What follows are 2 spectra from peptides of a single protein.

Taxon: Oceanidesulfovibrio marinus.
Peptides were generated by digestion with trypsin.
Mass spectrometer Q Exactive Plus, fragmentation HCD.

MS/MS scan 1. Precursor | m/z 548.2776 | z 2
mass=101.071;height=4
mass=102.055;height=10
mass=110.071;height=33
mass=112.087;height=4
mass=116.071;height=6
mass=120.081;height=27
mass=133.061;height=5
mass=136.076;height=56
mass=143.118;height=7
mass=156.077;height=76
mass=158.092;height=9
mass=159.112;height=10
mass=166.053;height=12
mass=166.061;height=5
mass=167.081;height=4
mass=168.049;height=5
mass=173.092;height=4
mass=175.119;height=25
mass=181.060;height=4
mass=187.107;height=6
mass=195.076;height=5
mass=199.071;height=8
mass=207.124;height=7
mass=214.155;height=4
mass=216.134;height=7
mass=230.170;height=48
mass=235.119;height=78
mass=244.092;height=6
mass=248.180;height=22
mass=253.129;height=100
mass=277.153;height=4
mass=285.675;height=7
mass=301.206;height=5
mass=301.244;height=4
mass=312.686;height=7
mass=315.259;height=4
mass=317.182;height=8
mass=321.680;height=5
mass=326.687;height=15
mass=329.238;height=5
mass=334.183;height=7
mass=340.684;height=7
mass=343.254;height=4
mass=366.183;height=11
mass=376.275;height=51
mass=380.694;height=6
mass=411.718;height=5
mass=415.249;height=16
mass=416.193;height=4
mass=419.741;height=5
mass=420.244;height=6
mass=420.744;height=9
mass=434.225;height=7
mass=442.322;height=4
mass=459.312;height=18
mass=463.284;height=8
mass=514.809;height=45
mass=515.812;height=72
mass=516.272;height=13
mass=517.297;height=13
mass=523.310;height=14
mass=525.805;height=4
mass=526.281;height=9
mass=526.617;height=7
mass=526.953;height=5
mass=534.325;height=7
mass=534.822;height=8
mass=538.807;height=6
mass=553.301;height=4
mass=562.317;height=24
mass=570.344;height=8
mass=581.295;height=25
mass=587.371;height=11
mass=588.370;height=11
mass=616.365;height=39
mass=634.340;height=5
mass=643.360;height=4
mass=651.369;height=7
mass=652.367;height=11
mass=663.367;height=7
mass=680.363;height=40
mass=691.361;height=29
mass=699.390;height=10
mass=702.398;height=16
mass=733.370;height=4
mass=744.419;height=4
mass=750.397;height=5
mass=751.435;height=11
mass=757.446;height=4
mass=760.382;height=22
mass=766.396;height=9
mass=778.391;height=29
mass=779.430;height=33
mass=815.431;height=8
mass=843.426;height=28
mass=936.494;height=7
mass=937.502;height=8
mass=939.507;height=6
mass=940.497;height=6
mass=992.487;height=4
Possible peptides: {"[TMT6plex]-GM[Oxidation]FVYPH": "confident, 98%"}
Peak assignments: 253.13: y2, 235.12: y2-H2O, 156.08: y1, 136.08: immonium Y, 230.17: tag ion, 680.36: b4, 616.37: b4-CH4SO, 110.07: immonium H, 779.43: b5-CH4SO, 843.43: b5, 120.08: immonium F, 581.30: b3, 517.30: b3-CH4SO, 652.37: a4, 815.43: a5, 434.23: b2, 416.19: y3, 553.30: a3

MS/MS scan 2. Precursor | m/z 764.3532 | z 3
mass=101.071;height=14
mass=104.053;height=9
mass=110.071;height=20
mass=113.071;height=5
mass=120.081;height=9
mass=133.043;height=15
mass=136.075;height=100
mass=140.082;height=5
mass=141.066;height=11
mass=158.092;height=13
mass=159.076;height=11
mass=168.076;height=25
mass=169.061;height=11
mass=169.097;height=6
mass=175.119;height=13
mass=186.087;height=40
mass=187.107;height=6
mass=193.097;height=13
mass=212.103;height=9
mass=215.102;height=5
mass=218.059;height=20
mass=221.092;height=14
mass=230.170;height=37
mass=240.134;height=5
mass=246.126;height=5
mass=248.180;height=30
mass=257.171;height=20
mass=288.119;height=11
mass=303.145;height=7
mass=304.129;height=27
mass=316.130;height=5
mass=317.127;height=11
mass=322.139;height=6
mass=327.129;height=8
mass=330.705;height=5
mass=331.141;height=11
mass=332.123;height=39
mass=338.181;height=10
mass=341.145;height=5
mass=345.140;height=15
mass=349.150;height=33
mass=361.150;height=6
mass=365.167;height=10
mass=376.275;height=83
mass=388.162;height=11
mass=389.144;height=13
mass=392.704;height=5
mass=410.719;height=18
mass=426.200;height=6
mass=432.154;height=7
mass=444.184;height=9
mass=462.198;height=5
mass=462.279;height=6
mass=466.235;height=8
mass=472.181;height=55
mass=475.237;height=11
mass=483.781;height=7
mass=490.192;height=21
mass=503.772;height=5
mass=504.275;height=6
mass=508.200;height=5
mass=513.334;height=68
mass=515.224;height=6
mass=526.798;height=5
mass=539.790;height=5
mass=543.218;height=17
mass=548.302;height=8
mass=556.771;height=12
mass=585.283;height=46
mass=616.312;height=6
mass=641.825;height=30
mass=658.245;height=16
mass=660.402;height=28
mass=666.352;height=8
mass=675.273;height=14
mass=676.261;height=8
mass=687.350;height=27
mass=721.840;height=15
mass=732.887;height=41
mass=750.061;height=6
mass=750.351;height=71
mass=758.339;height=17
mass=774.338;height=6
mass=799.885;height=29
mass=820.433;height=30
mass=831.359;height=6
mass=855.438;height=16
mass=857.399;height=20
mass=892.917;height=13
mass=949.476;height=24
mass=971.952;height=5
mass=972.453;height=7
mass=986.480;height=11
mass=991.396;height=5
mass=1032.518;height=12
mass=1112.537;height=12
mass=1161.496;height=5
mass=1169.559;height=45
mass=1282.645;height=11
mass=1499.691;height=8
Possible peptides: {"QGYGTADVGC[Carbamidomethyl]IGYEC[Carbamidomethyl]FHK[TMT6plex]": "confident, 99%"}
Peak assignments: 136.08: immonium Y, 376.28: y1, 750.35: y10(2+), 513.33: y2, 585.28: y7(2+), 1169.56: y7, 186.09: b2, 332.12: b3-NH3, 230.17: tag ion, 349.15: b3, 641.83: y8(2+), 820.43: y4, 799.89: y11(2+), 660.40: y3, 304.13: YGT-H2O internal, 168.08: b2-H2O, 949.48: y5, 490.19: b5-NH3, 218.06: GC[Carbamidomethyl] internal, 110.07: immonium H, 257.17: y2(2+), 857.40: y12(2+), 410.72: y4(2+), 345.14: GTAD internal, 721.84: y9(2+), 133.04: immonium C(cam), 101.07: a1, 221.09: GY internal, 675.27: b7-H2O, 892.92: y13(2+), 158.09: a2, 389.14: b4-NH3, 193.10: GY-CO internal, 556.77: y6(2+), 1112.54: y6, 388.16: b4-H2O, 1282.65: y8, 288.12: TAD internal, 331.14: b3-H2O, 317.13: VGC[Carbamidomethyl] internal, 141.07: GT-H2O internal, 159.08: GT internal, 475.24: y5(2+), 169.06: b2-NH3, 120.08: immonium F, 1499.69: y10, 466.24: y5-H2O(2+), 676.26: b7-NH3, 972.45: y15(2+) isotope, 432.15: DVGC[Carbamidomethyl] internal, 831.36: b9-H2O, 187.11: DV-CO internal, 322.14: YGT internal, 774.34: b8-H2O, 330.71: y3(2+), 971.95: y15(2+), 991.40: b10-H2O, 215.10: DV internal, 1161.50: b12-H2O

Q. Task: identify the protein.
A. Phenylacetate--CoA ligase (DQK91_10110, A0A6P1ZHX6).

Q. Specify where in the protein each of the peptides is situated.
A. QGYGTADVGCIGYECFHK (238-255), GMFVYPH (336-342).

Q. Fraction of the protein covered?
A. Covered residues: 25/421 (6%).